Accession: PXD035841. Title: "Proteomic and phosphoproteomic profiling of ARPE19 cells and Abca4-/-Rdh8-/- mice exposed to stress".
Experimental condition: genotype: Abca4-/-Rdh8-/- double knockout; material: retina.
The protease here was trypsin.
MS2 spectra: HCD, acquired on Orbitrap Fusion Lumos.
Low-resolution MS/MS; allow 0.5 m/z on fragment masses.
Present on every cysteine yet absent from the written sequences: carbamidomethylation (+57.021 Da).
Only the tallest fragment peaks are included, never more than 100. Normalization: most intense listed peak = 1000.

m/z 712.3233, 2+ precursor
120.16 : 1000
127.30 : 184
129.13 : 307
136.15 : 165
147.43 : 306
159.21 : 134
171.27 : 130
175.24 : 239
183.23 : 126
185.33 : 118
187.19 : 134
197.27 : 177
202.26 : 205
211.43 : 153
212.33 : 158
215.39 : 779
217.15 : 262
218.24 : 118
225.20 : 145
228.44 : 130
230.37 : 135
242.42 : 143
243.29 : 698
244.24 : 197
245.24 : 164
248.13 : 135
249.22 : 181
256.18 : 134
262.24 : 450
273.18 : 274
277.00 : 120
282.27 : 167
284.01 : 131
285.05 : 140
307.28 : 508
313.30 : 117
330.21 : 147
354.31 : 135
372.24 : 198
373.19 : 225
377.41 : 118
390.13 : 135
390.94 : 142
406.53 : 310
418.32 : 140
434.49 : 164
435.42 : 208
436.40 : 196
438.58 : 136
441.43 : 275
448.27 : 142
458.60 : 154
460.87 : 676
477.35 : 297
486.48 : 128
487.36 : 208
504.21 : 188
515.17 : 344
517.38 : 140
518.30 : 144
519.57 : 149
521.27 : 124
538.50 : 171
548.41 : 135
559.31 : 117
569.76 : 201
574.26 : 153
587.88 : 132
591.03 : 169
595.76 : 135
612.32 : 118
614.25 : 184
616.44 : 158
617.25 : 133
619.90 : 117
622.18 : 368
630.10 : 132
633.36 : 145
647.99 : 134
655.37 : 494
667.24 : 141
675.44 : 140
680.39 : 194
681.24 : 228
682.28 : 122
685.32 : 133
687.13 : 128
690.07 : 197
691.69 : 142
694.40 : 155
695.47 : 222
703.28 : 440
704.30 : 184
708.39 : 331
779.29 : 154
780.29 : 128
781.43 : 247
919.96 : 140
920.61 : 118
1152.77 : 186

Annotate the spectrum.
y1	147.43
y2	307.28
y3	406.53
y4	477.35
y5	548.41
y6	708.39
y8	920.61
y8++	460.87
y11++	647.99
b2	243.29
y1-H2O	129.13
b2-H2O	225.20
b3-H2O	372.24
b4-NH3	487.36
a2	215.39
parent-H2O++	703.28
Imm-F	120.16

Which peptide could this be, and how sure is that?
ELFNPDCAAVCK
Estimated confidence: near certain
Close rivals: n/a